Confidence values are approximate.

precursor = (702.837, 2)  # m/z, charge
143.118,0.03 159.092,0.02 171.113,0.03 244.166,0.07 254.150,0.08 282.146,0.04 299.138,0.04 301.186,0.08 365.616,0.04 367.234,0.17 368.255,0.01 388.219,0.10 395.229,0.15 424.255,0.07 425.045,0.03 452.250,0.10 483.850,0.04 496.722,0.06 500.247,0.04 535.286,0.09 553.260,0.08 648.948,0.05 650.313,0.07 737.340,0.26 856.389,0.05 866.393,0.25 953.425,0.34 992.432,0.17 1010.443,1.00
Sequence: (-17.03)-QGLLGSESDFSGPK (near certain)
Molecular formula: C61H93N15O23 | Calculated monoisotopic mass: 1403.6569 Da | Intensity explained: 91% | Cleavages seen: 10 of 13 | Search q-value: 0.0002 | Protein match: Probable alpha,alpha-trehalose-phosphate synthase [UDP-forming] 7 (TPS7, Q9LMI0) | Residues: 453-466 | Species: Arabidopsis thaliana | Neutral mass: 1403.659 Da | Residues whose order the peaks leave open: Q1-L3, P13-K14
Ions assigned:
ion	m/z
y2	244.166
y3	301.186
y4	388.219
y5	535.286
y6	650.313
y7	737.340
y8	866.393
y9	953.425
y10	1010.443
b3	282.146
b4	395.229
b5	452.250
y10-H2O	992.432
y10-H2O^2	496.722
y11-H2O^2	553.260
a3	254.150
a4	367.234
a5	424.255
internal-GL-CO	143.118
internal-GL	171.113

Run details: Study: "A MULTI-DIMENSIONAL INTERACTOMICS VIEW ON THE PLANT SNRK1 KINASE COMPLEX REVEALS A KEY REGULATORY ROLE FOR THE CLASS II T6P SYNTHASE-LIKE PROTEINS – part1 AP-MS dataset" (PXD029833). The material is from Arabidopsis thaliana. The study maps the protein interaction landscape of the plant SnRK1 kinase complex in Arabidopsis. This part holds affinity purification–mass spectrometry runs of GSrhino-tagged SnRK1 subunits and interactors, expressed in cell cultures or seedlings, with some experiments using DSP cross-linking or digitonin. GSrhino tag affinity purification on IgG magnetic beads from total protein extracts (some with DSP cross-linking or digitonin, or TAP), on-bead or in-solution Trypsin/Lys-C digestion, label-free LC-MS/MS on LTQ Orbitrap Velos or Q Exactive. Enzymatic digestion was performed using trypsin.